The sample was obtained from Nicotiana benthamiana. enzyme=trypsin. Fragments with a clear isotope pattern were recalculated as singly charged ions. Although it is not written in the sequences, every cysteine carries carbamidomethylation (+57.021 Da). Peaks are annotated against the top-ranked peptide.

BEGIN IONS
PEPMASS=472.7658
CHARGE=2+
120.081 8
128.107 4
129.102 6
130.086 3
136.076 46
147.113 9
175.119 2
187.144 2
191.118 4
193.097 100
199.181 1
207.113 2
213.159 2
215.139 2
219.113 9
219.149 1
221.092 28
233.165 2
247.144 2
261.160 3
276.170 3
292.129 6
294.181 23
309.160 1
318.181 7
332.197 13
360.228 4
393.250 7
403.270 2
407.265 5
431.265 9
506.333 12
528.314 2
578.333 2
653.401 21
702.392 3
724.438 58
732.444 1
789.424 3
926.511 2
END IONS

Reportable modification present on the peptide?
Negative.

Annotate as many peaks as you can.
y1 at 147.113, y2 at 294.181, y3 at 407.265, y4 at 506.333, y5 at 653.401, y6 at 724.438, b2 at 221.092, b3 at 292.129, y1-18 at 129.102, y1-17 at 130.086, y2-18 at 276.170, a2 at 193.097, AF-28 internal at 191.118, VL internal at 213.159, AF internal at 219.113, FV-28 internal at 219.149, LF-28 internal at 233.165, FV internal at 247.144, LF internal at 261.160, AFV internal at 318.181, FVL internal at 360.228, AFVL internal at 431.265, imm F at 120.081, imm Y at 136.076

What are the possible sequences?
GYAFVLFK
Match probability: 99%